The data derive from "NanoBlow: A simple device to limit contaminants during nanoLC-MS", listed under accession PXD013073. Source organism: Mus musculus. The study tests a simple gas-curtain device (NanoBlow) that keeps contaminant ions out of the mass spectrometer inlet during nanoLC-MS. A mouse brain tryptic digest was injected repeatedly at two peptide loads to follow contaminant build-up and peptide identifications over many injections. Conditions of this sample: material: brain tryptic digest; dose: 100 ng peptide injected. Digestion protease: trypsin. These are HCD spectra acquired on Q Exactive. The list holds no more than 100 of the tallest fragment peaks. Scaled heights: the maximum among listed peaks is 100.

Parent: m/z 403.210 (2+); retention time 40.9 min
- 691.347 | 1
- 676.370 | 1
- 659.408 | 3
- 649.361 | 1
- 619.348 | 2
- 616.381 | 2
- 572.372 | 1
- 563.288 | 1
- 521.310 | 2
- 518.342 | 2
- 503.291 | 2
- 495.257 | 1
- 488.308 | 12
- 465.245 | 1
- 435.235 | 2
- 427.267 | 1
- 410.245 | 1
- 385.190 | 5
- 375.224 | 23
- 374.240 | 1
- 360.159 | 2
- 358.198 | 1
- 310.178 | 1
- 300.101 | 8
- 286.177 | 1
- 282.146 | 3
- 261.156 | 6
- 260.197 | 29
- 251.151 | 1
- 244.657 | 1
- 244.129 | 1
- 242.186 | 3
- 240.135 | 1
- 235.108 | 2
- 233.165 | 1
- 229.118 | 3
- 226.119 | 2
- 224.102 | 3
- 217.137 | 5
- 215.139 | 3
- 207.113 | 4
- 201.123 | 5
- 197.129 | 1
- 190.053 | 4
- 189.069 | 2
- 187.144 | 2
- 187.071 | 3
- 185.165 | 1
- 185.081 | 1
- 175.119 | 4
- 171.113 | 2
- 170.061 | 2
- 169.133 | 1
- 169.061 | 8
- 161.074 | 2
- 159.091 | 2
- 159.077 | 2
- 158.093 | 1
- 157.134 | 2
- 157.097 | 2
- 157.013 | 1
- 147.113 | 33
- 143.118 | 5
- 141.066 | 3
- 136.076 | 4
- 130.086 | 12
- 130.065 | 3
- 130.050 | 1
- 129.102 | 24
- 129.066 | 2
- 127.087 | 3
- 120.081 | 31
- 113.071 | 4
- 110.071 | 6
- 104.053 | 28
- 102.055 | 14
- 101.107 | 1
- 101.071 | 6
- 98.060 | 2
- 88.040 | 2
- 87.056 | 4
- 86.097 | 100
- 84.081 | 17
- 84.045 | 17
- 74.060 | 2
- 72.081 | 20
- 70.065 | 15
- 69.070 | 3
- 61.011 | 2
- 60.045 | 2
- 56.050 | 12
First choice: EGMIDIK
Estimated confidence: confident
Molecular formula: C34H60N8O12S | Calculated mass: 804.4051 Da | Explained intensity: 62% | Species: Mus musculus | Observed mass: 804.405 Da | Order not fixed by the main ion series: none
Peaks accounted for: 147.113 -> y1, 260.197 -> y2, 375.224 -> y3, 488.308 -> y4, 244.657 -> y4^2+, 619.348 -> y5, 310.178 -> y5^2+, 676.370 -> y6, 187.071 -> b2, 129.102 -> y1-H2O, 130.086 -> y1-NH3, 242.186 -> y2-H2O, 358.198 -> y3-NH3, 169.061 -> b2-H2O, 300.101 -> b3-H2O, 102.055 -> a1, 159.077 -> a2, 161.074 -> internal GM-CO, 189.069 -> internal GM, 201.123 -> internal ID-CO, 229.118 -> internal ID, 360.159 -> internal MID, 84.045 -> immonium E-H2O, 84.081 -> immonium K-NH3, 86.097 -> immonium L/I, 88.040 -> immonium D, 101.107 -> immonium K, 104.053 -> immonium M